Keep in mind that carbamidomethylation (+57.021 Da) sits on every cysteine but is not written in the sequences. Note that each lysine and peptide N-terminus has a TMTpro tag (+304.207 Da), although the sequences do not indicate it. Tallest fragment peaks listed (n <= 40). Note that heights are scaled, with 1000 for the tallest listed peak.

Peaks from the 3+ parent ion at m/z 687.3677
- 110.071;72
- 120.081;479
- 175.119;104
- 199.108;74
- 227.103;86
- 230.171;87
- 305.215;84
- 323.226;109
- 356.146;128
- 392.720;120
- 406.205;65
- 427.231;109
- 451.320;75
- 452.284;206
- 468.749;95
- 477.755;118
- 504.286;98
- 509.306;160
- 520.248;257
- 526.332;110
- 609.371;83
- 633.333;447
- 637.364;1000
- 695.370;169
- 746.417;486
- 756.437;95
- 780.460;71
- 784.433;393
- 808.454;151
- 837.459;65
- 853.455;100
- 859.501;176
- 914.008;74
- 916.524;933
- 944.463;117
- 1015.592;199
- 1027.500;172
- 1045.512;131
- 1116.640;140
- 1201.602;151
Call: FGQFCTVGILINSGSR, 99%
Modified residues: only the fixed ones
Elemental formula: C85[13C]7H147N23[15N]2O26S
Calculated monoisotopic mass: 2059.0845 Da
Error: -1.6 ppm
Species: Mus musculus
Order not fixed by the main ion series: S13-S15
Ions assigned: 120.081 [immonium F]; 175.119 [y1]; 305.215 [whole tag]; 406.205 [y4]; 452.284 [b1]; 509.306 [b2]; 520.248 [y5]; 609.371 [a3]; 633.333 [y6]; 637.364 [b3]; 746.417 [y7]; 756.437 [a4]; 784.433 [b4]; 859.501 [y8]; 916.524 [y9]; 944.463 [b5]; 1015.592 [y10]; 1027.500 [b6-H2O]; 1045.512 [b6]; 1116.640 [y11]; 1201.602 [b8]

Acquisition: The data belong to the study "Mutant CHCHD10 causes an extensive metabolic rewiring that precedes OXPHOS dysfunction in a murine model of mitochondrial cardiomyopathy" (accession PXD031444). Derived from Mus musculus. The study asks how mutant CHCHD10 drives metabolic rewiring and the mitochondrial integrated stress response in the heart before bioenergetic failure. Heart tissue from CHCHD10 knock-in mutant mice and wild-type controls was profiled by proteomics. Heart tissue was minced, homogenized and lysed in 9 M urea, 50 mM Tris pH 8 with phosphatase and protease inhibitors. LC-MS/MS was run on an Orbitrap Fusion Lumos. The digest was prepared with trypsin. Spectra were recorded on Orbitrap Fusion Lumos using HCD fragmentation.